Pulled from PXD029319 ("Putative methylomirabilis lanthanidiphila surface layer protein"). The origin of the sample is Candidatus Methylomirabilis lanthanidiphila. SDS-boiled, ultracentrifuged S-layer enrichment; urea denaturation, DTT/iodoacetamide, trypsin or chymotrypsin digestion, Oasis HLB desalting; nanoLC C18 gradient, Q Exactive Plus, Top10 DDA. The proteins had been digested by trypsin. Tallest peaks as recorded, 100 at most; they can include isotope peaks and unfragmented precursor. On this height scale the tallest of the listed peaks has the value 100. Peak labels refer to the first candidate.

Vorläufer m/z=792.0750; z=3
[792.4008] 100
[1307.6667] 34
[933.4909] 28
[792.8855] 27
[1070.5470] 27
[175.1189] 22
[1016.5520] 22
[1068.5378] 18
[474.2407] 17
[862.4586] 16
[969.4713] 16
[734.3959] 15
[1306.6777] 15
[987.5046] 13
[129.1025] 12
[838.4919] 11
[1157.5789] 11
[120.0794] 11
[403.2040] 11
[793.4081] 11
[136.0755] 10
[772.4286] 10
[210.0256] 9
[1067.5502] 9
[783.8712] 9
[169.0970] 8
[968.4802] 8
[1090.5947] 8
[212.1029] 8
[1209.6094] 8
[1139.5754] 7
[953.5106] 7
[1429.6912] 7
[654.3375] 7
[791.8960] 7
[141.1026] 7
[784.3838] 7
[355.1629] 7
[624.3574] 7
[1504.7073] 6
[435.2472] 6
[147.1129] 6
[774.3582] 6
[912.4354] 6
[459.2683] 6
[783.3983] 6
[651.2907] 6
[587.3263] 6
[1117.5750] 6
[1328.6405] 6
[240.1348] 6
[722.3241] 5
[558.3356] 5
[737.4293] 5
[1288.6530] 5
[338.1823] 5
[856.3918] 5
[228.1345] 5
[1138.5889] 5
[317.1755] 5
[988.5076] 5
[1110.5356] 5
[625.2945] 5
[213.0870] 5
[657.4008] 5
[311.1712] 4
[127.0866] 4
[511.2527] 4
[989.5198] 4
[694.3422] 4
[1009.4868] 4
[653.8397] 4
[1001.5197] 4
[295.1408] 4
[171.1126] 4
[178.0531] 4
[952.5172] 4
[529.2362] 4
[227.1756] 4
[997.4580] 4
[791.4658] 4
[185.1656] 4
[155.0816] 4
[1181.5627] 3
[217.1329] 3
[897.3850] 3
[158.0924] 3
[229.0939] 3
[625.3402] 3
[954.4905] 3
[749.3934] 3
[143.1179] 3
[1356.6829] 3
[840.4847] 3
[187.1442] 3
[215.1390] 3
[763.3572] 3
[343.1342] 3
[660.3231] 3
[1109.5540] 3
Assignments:
mz,ion
175.1189,y1 +R
338.1823,y2 +Y
624.3574,y5 +GTK
737.4293,y6 +L
838.4919,y7 +T
953.5106,y8 +N[+0.9840]
1068.5378,y9 +D
1139.5754,y10 +A
1307.6667,y12 +PA
654.3375,y12^2
968.4802,b11
1067.5502,b12 +V
1306.6777,b15 +PAA
158.0924,y1-NH3
1288.6530,b15-H2O
229.0939,internal-GGN
240.1348,internal-PAA
311.1712,internal-NVP
355.1629,internal-PAAD
136.0755,imm(Y)
Interpretation: LPNTLSGGGGNVPAADN[+0.9840]TLGTKYR
How sure: 70%
Could also be: LPNTLSGGGGN[+0.9840]VPAADNTLGTKYR (prob. 10%)
The doubt is over which residue is modified.